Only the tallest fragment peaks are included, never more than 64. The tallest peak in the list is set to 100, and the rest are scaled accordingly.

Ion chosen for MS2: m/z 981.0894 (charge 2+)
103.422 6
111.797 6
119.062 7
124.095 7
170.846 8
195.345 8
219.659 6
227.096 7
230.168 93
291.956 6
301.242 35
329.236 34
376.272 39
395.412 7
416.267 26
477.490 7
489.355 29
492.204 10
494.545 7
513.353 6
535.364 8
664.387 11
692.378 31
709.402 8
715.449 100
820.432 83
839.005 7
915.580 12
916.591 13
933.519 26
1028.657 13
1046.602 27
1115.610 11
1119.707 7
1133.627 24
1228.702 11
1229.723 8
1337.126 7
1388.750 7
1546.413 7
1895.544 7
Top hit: (+229.16)-VSFEQILSLPELK(+229.16)
Confidence: 0.99
Modified residues: a TMT 6/10/11-plex tag on the N-terminus and a TMT 6/10/11-plex tag on K13; Elemental formula: C86[13C]8H155N17[15N]2O25; Bond coverage: 10 of 12; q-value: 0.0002; Protein match: Calcium and integrin-binding protein 1 (Cib1, Q9Z0F4); Species: Mus musculus; Precursor neutral mass: 1960.164 Da
Ion assignments: 230.168 = cleaved tag, 301.242 = a1, 329.236 = b1, 376.272 = y1, 416.267 = b2, 489.355 = y2, 492.204 = int. SFEQ, 692.378 = b4, 715.449 = y4, 820.432 = b5, 933.519 = b6, 1028.657 = y7, 1046.602 = b7, 1115.610 = b8-H2O, 1133.627 = b8, 1228.702 = b9-H2O

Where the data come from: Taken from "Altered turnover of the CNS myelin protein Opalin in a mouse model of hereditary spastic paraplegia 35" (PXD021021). Source species: Mus musculus. Recorded for this sample: material: brain myelin; mixed conditions: wild type and FA2H knockout at 6, 13 and 17 months. Protease: trypsin. These spectra were measured on LTQ Orbitrap Velos. Peaks come from MaxQuant's processed lists, in which most multiply charged fragments are given as 1+.